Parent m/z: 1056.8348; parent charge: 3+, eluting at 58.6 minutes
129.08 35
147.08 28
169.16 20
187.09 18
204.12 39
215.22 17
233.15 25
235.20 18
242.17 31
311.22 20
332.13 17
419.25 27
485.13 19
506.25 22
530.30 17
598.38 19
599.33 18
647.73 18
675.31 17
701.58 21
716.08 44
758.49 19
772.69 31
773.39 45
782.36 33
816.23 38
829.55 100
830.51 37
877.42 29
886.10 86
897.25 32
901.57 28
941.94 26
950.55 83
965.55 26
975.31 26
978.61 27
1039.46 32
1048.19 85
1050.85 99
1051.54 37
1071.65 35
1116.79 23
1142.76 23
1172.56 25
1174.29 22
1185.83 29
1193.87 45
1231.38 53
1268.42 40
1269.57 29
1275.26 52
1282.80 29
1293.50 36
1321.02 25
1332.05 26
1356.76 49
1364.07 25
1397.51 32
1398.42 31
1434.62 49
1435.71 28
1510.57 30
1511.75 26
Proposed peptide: MRLEKEIETYHNLLEGGQEDFESSGAGK with an M+1 precursor
Confidence: leaning
Also possible: MRLEKEIETYHNLLEGGQ(deam)EDFESSGAGK - doubtful; MRLEKEIETYHN(deam)LLEGGQEDFESSGAGK - doubtful
Protein: Keratin, type I cytoskeletal 9 (KRT9, P35527)
Species: Homo sapiens
Measured neutral mass: 3167.483 Da (M+1 peak)
Fragment annotation under the best match:
129.08	y1-H2O
147.08	y1
187.09	y2-NH3
204.12	y2
332.13	y4
419.25	y5
506.25	y6
530.30	b4
716.08	b11^2
772.69	b12^2
782.36	y8
829.55	b13^2
877.42	b14-NH3^2 or b14-H2O^2
886.10	b14^2
897.25	y9
941.94	b15-NH3^2 or b15-H2O^2
950.55	b15^2
1071.65	b18^2
1193.87	b20^2
1268.42	y13
1269.57	y13+i
1293.50	b10
1332.05	b22^2
1397.51	y14
1398.42	y14+i
1510.57	y15
1511.75	y15+i

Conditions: Peptides were produced with trypsin as the protease. Instrument: Orbitrap Fusion (fragmentation by HCD). Expect fragment mass errors of up to 0.5 m/z.